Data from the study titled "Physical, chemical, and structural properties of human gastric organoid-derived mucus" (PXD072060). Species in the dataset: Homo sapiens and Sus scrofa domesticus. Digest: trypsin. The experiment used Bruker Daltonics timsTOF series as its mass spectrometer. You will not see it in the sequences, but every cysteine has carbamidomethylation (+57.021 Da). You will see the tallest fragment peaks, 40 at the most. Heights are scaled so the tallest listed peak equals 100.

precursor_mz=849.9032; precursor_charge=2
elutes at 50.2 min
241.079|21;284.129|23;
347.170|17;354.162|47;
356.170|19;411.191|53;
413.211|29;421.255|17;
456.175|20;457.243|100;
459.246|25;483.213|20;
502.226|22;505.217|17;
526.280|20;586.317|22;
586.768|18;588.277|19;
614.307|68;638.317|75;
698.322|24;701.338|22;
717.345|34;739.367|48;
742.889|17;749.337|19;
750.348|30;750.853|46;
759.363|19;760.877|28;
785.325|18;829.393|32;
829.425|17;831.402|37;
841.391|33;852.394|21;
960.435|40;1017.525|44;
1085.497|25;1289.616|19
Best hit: ELEELSQMTGGLQTY
Match probability: 0.90
Modified residues: none; Calculated monoisotopic mass: 1697.7818 Da; Explained intensity: 40%; Cleavages seen: 6 of 14; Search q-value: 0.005; Peptide ends: one end was not made by the enzyme
Fragment annotation: 411.19 is y3, 638.32 is y6, 739.37 is y7, 1085.50 is y10, 614.31 is b5, 701.34 is b6, 829.39 is b7, 960.44 is b8, 852.39 is y8-H2O, 354.16 is b3-H2O, 483.21 is b4-H2O, 841.39 is parent-NH3++